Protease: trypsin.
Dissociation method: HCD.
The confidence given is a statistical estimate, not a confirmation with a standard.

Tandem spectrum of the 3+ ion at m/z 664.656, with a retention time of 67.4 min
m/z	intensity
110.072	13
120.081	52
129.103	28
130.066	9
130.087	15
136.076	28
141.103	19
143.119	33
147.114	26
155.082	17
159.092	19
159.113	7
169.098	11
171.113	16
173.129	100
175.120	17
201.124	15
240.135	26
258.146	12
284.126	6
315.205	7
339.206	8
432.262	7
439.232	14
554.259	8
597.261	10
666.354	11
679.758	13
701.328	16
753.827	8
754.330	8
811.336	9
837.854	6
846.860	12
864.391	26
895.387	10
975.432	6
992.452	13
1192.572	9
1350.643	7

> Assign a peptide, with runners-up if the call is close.
GISVPGMSASLQYFDTYR
Reliability: confident, 99%
Runners-up: none found

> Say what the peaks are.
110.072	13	?
120.081	52	immonium F
129.103	28	?
130.066	9	?
130.087	15	?
136.076	28	immonium Y
141.103	19	?
143.119	33	a_2
147.114	26	?
155.082	17	internal PG
159.092	19	?
159.113	7	?
169.098	11	?
171.113	16	b_2
173.129	100	internal IS-CO
175.120	17	y_1
201.124	15	internal IS
240.135	26	b_3-H2O
258.146	12	b_3
284.126	6	?
315.205	7	?
339.206	8	b_4-H2O
432.262	7	?
439.232	14	y_3
554.259	8	y_4
597.261	10	?
666.354	11	?
679.758	13	?
701.328	16	y_5
753.827	8	?
754.330	8	?
811.336	9	?
837.854	6	?
846.860	12	?
864.391	26	y_6
895.387	10	?
975.432	6	y_7-NH3
992.452	13	y_7
1192.572	9	y_9
1350.643	7	y_11

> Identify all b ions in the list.
b2 and b3.